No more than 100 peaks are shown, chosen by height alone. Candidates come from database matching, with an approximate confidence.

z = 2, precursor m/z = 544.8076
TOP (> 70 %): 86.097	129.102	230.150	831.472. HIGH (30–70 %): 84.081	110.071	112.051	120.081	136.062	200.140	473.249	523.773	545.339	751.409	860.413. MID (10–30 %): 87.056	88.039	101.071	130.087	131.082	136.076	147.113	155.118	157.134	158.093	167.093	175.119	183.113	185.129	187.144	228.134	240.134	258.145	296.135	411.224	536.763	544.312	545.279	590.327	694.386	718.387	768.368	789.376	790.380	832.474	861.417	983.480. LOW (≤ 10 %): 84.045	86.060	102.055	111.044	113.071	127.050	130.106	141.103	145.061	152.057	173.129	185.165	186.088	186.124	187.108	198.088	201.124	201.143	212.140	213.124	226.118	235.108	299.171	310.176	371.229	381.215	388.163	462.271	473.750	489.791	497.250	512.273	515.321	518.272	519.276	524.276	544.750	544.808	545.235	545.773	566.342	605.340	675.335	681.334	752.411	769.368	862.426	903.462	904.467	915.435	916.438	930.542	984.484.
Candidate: no peptide assigned
Neutral mass: 1087.601 Da

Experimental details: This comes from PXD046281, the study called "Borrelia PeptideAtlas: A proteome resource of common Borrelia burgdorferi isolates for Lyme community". The sample was taken from Borreliella burgdorferi. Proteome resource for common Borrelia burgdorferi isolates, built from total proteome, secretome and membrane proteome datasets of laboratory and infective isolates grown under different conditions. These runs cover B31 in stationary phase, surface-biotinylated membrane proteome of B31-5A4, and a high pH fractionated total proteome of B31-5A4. Conditions of this sample: run type: fraction series; strain: B31-5A4; extract: total proteome, high pH reversed-phase fractionation; fraction: fraction 2.